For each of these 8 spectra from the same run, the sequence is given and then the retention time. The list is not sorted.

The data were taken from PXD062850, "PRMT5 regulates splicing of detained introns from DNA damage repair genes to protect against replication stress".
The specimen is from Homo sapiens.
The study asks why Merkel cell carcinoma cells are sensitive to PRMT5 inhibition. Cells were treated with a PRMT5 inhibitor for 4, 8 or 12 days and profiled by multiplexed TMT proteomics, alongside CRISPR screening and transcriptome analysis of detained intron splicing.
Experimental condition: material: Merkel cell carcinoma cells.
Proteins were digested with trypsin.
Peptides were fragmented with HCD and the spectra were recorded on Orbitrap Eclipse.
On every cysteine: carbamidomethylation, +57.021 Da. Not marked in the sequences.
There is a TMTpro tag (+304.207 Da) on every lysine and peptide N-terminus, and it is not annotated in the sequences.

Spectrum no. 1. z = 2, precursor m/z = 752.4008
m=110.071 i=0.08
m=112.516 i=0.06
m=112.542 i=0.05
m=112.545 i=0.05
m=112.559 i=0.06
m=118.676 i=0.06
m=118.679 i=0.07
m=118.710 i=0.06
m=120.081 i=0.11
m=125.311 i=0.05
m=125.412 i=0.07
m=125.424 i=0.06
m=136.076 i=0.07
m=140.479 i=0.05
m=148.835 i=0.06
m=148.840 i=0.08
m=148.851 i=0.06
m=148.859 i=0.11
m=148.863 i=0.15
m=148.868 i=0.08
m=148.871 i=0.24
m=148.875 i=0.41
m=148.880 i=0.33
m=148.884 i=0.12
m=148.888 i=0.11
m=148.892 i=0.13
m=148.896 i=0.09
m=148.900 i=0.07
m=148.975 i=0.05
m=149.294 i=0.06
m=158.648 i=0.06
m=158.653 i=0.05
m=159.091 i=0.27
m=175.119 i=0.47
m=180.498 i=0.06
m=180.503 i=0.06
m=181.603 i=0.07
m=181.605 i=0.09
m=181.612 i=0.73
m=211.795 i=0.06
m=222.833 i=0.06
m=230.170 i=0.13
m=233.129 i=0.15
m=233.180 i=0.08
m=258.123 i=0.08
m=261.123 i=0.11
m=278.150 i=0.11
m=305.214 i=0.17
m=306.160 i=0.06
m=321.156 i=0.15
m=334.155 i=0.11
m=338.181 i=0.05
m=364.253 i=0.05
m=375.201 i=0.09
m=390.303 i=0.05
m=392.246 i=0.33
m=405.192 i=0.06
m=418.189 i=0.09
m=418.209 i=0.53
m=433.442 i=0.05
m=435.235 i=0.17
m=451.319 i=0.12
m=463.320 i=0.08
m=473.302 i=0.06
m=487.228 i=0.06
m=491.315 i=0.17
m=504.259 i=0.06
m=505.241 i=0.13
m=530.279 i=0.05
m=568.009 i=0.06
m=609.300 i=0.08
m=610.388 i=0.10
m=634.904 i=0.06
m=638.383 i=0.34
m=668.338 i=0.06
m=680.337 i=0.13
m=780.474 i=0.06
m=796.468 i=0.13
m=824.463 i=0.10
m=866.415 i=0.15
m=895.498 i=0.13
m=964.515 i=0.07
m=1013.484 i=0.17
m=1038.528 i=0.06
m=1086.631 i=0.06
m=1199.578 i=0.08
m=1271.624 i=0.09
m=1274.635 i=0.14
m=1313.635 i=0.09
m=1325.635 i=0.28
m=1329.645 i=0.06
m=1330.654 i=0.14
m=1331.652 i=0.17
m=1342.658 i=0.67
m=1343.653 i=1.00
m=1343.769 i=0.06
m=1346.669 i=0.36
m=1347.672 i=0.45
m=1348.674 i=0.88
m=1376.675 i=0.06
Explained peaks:
* 120.081 = immonium F
* 136.076 = immonium Y
* 159.091 = immonium W
* 175.119 = y1
* 305.214 = intact tag
* 321.156 = y2-NH3
* 338.181 = y2
* 364.253 = a1
* 392.246 = b1
* 405.192 = internal FWA
* 418.209 = y3-NH3
* 435.235 = y3
* 463.320 = a2
* 473.302 = b2-H2O
* 491.315 = b2
* 504.259 = y4-H2O
* 505.241 = y4-NH3
* 609.300 = y5
* 610.388 = a3
* 638.383 = b3
* 680.337 = y6
* 796.468 = a4
* 824.463 = b4
* 866.415 = y7
* 895.498 = b5
* 964.515 = b6-H2O
* 1013.484 = y8
Hits: {"SVFWASSPYR": "99%"}
tR = 37.7 min

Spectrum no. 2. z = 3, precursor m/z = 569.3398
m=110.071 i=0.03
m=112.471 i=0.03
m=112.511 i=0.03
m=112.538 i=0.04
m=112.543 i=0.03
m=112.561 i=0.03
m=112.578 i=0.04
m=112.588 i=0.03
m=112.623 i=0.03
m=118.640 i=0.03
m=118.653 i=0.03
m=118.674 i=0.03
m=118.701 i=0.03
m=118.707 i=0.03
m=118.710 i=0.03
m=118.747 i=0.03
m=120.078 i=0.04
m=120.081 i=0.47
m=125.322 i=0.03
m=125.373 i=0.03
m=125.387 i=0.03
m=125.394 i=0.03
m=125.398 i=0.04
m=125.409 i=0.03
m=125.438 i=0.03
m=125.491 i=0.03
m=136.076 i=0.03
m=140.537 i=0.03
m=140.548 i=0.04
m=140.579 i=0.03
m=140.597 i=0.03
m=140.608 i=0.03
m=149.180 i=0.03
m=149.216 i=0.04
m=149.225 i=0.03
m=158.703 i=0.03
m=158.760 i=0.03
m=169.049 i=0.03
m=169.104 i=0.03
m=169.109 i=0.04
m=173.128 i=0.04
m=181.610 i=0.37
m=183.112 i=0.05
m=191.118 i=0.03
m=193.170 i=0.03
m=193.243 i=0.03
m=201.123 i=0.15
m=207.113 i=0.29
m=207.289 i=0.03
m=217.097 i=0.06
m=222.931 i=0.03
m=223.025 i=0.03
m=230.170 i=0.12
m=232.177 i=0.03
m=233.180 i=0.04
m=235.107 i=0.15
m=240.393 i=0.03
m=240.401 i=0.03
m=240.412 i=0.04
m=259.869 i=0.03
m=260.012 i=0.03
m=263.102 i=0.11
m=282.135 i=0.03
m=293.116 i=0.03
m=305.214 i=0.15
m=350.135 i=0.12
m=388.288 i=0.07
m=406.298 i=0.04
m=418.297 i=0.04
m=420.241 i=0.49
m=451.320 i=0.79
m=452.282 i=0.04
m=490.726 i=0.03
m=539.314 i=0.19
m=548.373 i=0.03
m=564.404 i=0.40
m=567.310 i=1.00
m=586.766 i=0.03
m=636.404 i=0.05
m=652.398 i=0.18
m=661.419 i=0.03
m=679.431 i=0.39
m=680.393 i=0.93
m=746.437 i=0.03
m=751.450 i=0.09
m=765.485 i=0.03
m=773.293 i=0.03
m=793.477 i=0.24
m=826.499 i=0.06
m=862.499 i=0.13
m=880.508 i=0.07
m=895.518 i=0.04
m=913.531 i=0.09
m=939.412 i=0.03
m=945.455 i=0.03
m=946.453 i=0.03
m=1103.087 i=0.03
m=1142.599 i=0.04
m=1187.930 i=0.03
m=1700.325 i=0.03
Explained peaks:
* 120.081 = immonium F
* 173.128 = internal IS-CO
* 183.112 = internal IS-H2O
* 201.123 = internal IS
* 207.113 = internal SF-CO
* 217.097 = internal SF-H2O
* 235.107 = internal SF
* 263.102 = internal FD
* 305.214 = intact tag
* 350.135 = internal SFD
* 420.241 = b1
* 451.320 = y1
* 539.314 = a2
* 564.404 = y2
* 567.310 = b2
* 652.398 = a3
* 661.419 = y3-H2O
* 679.431 = y3
* 680.393 = b3
* 765.485 = a4
* 793.477 = b4
* 826.499 = y4
* 862.499 = b5-H2O
* 880.508 = b5
* 895.518 = y5-H2O
* 913.531 = y5
* 1142.599 = b7
Hits: {"DFIISFDLK": "99%"}
tR = 74.0 min

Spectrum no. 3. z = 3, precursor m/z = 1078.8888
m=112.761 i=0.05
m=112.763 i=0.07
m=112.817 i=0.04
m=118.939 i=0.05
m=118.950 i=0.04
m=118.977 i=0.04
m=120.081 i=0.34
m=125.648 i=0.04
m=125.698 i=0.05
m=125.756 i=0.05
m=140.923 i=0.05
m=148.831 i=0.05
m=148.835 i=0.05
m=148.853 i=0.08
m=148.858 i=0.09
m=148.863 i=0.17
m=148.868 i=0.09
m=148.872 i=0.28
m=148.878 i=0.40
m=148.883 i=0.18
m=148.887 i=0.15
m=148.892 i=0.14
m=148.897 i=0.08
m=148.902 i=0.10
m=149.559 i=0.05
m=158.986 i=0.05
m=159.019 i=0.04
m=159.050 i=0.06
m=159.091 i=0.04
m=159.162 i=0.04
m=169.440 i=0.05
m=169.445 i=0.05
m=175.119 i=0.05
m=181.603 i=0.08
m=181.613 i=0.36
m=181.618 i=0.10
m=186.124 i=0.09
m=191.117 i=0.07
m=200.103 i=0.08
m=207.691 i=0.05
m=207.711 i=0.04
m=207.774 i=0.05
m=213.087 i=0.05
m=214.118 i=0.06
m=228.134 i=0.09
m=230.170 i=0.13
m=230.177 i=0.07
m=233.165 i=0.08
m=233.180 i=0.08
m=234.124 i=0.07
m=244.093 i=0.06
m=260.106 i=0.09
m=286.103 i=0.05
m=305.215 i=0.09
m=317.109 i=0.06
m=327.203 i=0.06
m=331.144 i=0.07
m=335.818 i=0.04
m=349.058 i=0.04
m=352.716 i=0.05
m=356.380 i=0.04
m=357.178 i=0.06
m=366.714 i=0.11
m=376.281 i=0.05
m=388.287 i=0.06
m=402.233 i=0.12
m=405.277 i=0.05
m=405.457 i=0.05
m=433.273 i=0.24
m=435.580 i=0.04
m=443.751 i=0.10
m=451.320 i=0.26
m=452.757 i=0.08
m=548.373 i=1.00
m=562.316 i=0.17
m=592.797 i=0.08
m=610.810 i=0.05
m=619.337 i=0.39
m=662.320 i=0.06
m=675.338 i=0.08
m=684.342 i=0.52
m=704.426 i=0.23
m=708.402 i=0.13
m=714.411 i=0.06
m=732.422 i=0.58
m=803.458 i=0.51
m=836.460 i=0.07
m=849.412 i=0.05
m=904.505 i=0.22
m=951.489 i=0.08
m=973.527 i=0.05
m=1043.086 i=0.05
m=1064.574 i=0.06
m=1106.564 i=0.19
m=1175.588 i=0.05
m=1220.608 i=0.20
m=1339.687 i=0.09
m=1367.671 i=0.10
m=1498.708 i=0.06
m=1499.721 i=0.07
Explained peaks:
* 120.081 = immonium F
* 186.124 = internal NV-CO
* 200.103 = internal QA
* 214.118 = internal NV
* 228.134 = internal LN
* 244.093 = internal DQ
* 260.106 = internal MQ
* 305.215 = intact tag
* 317.109 = internal SDN
* 327.203 = internal LNV
* 331.144 = internal MQA
* 357.178 = internal LDQ
* 405.277 = a1
* 433.273 = b1
* 451.320 = y1
* 548.373 = y2
* 562.316 = b2
* 619.337 = b3
* 704.426 = a4
* 708.402 = y3
* 714.411 = b4-H2O
* 732.422 = b4
* 803.458 = b5
* 836.460 = y4
* 904.505 = b6
* 951.489 = y5
* 973.527 = b7-H2O
* 1064.574 = y6
* 1106.564 = b8
* 1220.608 = b9
* 1339.687 = a10
* 1367.671 = b10
* 1498.708 = b11
* 1499.721 = b11 iso1
Hits: {"QEGIATSDNFMQAFLNVLDQCPK": "99%"}
tR = 85.4 min

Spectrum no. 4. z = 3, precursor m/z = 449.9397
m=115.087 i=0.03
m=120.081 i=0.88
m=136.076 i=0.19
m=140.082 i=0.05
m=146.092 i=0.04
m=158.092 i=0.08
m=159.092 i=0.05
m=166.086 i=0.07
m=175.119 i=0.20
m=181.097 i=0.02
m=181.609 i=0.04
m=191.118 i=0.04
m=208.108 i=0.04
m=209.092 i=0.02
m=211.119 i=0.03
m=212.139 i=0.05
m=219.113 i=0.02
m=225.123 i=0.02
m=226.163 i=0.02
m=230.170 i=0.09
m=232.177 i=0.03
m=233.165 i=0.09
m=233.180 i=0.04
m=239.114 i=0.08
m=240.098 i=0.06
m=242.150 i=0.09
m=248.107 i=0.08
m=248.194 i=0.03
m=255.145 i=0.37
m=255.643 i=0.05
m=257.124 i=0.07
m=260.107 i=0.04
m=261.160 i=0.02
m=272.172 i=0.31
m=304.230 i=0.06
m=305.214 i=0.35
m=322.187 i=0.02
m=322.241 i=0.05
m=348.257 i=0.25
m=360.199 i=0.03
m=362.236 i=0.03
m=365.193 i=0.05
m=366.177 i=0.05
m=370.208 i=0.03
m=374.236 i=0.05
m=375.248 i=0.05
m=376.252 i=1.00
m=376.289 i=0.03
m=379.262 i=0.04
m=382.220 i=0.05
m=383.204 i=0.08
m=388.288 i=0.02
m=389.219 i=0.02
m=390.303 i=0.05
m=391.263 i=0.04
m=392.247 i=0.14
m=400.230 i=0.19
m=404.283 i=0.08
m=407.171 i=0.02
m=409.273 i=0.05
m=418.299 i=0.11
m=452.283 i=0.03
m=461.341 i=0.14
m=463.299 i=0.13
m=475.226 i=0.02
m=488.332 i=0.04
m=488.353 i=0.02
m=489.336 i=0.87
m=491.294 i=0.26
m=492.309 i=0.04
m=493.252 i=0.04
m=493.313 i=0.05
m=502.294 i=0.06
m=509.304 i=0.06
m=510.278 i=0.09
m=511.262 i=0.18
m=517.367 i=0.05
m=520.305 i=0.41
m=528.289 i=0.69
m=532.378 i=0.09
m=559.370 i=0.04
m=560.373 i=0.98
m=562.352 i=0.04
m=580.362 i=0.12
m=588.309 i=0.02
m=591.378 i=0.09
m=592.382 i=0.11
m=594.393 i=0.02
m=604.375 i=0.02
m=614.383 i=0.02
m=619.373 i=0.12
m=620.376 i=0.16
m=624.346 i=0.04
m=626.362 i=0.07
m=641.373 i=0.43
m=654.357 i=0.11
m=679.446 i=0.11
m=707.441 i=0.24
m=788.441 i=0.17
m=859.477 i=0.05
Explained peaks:
* 120.081 = immonium F
* 158.092 = y1-NH3
* 175.119 = y1
* 191.118 = internal AF-CO
* 219.113 = internal AF
* 233.165 = internal FL-CO
* 242.150 = internal LQ
* 255.145 = y2-NH3
* 257.124 = internal QQ
* 261.160 = internal FL
* 272.172 = y2
* 305.214 = intact tag
* 348.257 = a1
* 370.208 = internal LQQ
* 376.252 = b1
* 382.220 = y3-H2O
* 383.204 = y3-NH3
* 389.219 = internal FLQ
* 400.230 = y3
* 461.341 = a2
* 489.336 = b2
* 510.278 = y4-H2O
* 511.262 = y4-NH3
* 528.289 = y4
* 532.378 = a3
* 560.373 = b3
* 624.346 = y5-NH3
* 641.373 = y5
* 679.446 = a4
* 707.441 = b4
* 788.441 = y6
* 859.477 = y7
Hits: {"AIAFLQQPR": "99%"}
tR = 37.9 min

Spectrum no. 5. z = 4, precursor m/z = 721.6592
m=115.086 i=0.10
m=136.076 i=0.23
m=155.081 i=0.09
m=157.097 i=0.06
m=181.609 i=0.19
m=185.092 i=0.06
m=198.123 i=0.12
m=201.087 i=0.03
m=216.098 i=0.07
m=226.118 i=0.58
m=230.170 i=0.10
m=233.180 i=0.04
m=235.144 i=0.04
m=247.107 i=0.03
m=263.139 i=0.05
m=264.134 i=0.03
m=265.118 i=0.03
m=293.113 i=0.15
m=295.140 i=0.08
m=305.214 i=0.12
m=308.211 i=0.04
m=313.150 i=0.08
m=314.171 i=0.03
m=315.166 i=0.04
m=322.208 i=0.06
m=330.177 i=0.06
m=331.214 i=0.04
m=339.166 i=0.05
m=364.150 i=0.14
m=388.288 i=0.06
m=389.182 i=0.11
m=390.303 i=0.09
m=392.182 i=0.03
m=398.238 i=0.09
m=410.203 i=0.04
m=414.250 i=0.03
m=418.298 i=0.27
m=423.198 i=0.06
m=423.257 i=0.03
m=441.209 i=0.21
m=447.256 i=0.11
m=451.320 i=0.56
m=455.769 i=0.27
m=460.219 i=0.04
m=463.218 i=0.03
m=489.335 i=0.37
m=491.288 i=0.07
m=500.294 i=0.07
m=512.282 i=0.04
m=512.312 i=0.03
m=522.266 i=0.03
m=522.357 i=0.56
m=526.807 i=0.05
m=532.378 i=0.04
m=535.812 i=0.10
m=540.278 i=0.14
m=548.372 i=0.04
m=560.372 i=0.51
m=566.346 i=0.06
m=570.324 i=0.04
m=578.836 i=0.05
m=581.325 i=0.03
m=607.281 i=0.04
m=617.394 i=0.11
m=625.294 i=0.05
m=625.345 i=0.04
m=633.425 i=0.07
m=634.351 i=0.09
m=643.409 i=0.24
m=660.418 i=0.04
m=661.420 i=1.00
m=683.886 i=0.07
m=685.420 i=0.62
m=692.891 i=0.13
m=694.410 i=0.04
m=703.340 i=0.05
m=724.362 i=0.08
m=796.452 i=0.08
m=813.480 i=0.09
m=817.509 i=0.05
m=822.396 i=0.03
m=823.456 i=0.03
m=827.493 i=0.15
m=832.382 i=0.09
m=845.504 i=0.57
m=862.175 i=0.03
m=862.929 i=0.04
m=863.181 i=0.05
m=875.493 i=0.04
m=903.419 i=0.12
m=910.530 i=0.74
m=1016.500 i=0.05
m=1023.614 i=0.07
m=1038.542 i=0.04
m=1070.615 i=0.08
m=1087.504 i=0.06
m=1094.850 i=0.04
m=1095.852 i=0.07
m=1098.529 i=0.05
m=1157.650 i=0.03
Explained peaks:
* 136.076 = immonium Y
* 155.081 = internal PG
* 157.097 = internal PS-CO
* 185.092 = internal PS
* 198.123 = internal PQ-CO
* 201.087 = internal EA
* 216.098 = internal SQ
* 226.118 = internal PQ
* 235.144 = internal VY-CO
* 263.139 = internal VY
* 265.118 = internal YE-CO
* 293.113 = internal YE
* 305.214 = intact tag
* 313.150 = internal SPGA
* 314.171 = internal EAL
* 315.166 = internal SQV
* 339.166 = internal PSPG
* 364.150 = internal YEA
* 389.182 = internal PQY
* 390.303 = a1
* 392.182 = internal VYE
* 410.203 = internal PSPGA
* 418.298 = b1
* 441.209 = internal PGASQ
* 447.256 = y5-NH3++
* 451.320 = y1
* 455.769 = y5++
* 460.219 = internal PQYA
* 463.218 = internal VYEA
* 489.335 = b2
* 512.312 = y6++
* 522.357 = y2
* 532.378 = a3
* 540.278 = internal PGASQV
* 560.372 = b3
* 633.425 = a4
* 643.409 = b4-H2O
* 661.420 = b4
* 685.420 = y3
* 796.452 = y4-NH3
* 813.480 = y4
* 817.509 = a6
* 827.493 = b6-H2O
* 845.504 = b6
* 910.530 = y5
* 1023.614 = y6
* 1070.615 = b9
* 1157.650 = b10
Hits: {"LAATPSPGASQVYEALLPQYAK": "99%"}
tR = 64.4 min

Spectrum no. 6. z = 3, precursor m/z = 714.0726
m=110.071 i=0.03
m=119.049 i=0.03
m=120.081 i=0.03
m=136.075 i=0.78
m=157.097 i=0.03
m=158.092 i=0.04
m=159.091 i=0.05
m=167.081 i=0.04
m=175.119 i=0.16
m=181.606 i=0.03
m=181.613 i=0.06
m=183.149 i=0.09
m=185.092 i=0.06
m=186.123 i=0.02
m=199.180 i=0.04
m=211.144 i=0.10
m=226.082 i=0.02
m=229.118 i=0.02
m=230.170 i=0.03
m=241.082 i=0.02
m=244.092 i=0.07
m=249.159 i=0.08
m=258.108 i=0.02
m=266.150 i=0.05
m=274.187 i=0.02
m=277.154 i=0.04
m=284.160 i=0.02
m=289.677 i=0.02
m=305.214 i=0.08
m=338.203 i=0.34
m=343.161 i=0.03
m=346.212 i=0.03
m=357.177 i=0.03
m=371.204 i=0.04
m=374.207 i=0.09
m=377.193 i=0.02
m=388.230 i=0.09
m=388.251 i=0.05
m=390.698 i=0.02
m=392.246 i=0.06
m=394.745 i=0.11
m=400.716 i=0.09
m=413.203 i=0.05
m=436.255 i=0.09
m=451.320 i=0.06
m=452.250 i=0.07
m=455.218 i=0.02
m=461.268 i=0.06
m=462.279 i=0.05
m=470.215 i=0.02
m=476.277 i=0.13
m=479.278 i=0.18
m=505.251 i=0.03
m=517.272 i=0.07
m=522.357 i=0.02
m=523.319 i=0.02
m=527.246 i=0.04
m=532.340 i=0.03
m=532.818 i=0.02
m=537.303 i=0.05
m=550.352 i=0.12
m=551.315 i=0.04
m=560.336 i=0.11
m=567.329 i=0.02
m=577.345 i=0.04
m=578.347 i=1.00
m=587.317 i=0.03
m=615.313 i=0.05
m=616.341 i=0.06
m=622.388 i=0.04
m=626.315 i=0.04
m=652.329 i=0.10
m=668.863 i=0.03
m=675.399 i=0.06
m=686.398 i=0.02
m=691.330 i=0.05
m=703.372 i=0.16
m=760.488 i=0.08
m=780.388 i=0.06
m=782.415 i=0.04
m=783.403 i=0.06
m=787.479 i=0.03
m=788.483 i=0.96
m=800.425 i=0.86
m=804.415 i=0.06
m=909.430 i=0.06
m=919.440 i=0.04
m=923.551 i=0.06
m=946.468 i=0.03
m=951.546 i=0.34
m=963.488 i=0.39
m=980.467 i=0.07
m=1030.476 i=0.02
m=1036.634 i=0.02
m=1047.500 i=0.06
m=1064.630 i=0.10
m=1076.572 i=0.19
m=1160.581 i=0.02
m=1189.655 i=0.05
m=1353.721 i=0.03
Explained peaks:
* 136.075 = immonium Y
* 157.097 = internal PS-CO
* 158.092 = y1-NH3
* 167.081 = internal PS-H2O
* 175.119 = y1
* 183.149 = internal PL-CO
* 185.092 = internal PS
* 211.144 = internal PL
* 226.082 = internal EN-H2O
* 229.118 = internal VE
* 244.092 = internal EN
* 249.159 = internal LY-CO
* 266.150 = internal SVP-H2O
* 274.187 = y2
* 277.154 = internal LY
* 284.160 = internal SVP
* 305.214 = intact tag
* 343.161 = internal VEN
* 371.204 = y3-NH3
* 374.207 = internal PLY
* 388.230 = y3
* 392.246 = b1
* 400.716 = y7++
* 413.203 = internal PSVE
* 461.268 = b2-H2O
* 479.278 = b2
* 517.272 = y4
* 527.246 = internal PSVEN
* 550.352 = a3
* 560.336 = b3-H2O
* 578.347 = b3
* 616.341 = y5
* 626.315 = internal PSVENV
* 675.399 = b4
* 703.372 = y6
* 760.488 = a5
* 782.415 = y7-H2O
* 783.403 = y7-NH3
* 788.483 = b5
* 800.425 = y7
* 923.551 = a6
* 946.468 = y8-NH3
* 951.546 = b6
* 963.488 = y8
* 1036.634 = a7
* 1064.630 = b7
* 1076.572 = y9
* 1189.655 = y10
Hits: {"SSVPLYLIYPSVENVR": "99%"}
tR = 65.0 min

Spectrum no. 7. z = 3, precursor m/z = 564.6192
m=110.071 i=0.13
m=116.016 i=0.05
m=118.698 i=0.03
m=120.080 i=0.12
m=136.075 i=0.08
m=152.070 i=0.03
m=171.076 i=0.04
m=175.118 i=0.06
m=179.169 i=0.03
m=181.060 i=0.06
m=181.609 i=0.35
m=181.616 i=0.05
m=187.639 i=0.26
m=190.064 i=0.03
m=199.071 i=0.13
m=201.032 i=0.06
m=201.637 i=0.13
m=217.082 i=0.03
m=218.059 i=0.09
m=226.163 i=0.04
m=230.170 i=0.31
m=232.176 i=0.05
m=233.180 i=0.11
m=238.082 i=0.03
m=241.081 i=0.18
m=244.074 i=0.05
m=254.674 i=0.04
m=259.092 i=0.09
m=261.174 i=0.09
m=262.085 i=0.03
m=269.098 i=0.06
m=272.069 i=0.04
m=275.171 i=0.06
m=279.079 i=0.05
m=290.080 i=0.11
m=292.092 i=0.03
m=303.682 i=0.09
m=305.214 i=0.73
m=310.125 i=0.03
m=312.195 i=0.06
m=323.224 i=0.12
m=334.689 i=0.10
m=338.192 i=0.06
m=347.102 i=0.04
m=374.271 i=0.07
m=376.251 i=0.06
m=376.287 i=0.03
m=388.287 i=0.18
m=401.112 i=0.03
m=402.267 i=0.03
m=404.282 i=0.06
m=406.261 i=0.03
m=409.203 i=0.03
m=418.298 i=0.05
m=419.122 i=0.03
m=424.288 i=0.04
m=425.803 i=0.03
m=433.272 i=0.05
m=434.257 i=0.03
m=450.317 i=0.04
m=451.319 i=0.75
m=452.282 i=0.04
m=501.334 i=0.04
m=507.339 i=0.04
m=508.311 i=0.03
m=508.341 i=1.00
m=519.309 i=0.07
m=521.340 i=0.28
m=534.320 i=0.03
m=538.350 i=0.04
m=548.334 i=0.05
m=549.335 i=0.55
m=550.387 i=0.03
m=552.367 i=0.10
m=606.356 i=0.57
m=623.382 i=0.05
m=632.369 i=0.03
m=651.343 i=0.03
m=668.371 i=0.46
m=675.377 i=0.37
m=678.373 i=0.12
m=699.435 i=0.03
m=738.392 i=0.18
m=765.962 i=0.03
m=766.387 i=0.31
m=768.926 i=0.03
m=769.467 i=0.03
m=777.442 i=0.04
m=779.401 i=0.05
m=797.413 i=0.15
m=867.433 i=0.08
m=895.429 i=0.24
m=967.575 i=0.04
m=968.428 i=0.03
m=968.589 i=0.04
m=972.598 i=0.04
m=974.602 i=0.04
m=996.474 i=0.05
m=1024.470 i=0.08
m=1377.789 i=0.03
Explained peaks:
* 120.080 = immonium F
* 190.064 = internal GC-CO
* 218.059 = internal GC
* 226.163 = y1++
* 241.081 = internal EE-H2O
* 254.674 = y2++
* 259.092 = internal EE
* 262.085 = internal CE-CO
* 272.069 = internal CE-H2O
* 290.080 = internal CE
* 305.214 = intact tag
* 334.689 = y3++
* 347.102 = internal GCE
* 374.271 = a1
* 401.112 = internal CEE-H2O
* 402.267 = b1
* 419.122 = internal CEE
* 451.319 = y1
* 508.341 = y2
* 521.340 = a2
* 549.335 = b2
* 606.356 = b3
* 651.343 = y3-NH3
* 668.371 = y3
* 738.392 = a4
* 766.387 = b4
* 779.401 = y4-H2O
* 797.413 = y4
* 867.433 = a5
* 895.429 = b5
* 996.474 = a6
* 1024.470 = b6
Hits: {"PFGCEECGK": "90%"}
tR = 20.6 min

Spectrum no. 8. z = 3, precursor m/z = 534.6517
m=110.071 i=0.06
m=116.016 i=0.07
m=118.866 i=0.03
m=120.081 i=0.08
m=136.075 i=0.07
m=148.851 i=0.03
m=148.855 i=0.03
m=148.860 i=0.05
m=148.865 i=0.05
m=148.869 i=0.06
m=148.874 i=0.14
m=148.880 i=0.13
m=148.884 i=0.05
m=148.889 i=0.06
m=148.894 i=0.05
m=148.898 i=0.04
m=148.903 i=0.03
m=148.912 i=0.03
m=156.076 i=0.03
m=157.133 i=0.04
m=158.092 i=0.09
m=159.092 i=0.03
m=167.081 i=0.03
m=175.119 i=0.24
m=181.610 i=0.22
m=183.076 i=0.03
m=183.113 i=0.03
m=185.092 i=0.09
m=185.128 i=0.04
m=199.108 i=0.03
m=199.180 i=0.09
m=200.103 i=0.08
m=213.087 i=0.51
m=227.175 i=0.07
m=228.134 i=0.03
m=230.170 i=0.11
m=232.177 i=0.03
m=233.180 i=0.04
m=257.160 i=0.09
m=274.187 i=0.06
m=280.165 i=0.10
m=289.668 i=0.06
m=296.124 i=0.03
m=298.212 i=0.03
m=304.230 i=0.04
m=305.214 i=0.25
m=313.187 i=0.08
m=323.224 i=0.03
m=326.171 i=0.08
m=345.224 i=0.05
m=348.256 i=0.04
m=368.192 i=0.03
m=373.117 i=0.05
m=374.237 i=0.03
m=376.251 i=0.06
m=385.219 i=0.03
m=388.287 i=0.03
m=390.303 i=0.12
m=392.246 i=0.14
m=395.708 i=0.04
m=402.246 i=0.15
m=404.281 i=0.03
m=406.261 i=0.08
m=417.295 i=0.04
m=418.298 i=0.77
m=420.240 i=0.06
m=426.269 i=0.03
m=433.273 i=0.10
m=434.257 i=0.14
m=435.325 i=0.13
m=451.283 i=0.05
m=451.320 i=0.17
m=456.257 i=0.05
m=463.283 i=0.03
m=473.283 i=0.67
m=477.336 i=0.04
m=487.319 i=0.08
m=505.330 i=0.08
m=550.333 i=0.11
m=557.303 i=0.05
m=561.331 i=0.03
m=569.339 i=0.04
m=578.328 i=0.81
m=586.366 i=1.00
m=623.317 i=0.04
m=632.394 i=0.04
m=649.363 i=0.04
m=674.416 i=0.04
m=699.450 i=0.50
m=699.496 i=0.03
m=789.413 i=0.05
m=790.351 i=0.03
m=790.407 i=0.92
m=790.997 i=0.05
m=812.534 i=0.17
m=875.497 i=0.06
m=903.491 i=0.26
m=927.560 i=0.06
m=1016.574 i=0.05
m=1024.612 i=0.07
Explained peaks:
* 157.133 = internal LA-CO
* 158.092 = y1-NH3
* 175.119 = y1
* 185.092 = internal PD-CO
* 185.128 = internal LA
* 199.180 = internal LL-CO
* 200.103 = internal AQ
* 213.087 = internal PD
* 227.175 = internal LL
* 228.134 = internal QV
* 257.160 = y2-NH3
* 274.187 = y2
* 298.212 = internal LLA
* 305.214 = intact tag
* 313.187 = internal LAQ
* 326.171 = internal PDL
* 373.117 = internal CPD
* 385.219 = y3-NH3
* 390.303 = a1
* 402.246 = y3
* 418.298 = b1
* 426.269 = internal LLAQ
* 456.257 = y4-NH3
* 473.283 = y4
* 550.333 = a2
* 569.339 = y5-NH3
* 578.328 = b2
* 586.366 = y5
* 699.450 = y6
* 790.407 = b4
* 812.534 = y7
* 875.497 = a5
* 903.491 = b5
* 927.560 = y8
* 1016.574 = b6
* 1024.612 = y9
Hits: {"LCPDLLLAQVR": "99%"}
tR = 61.8 min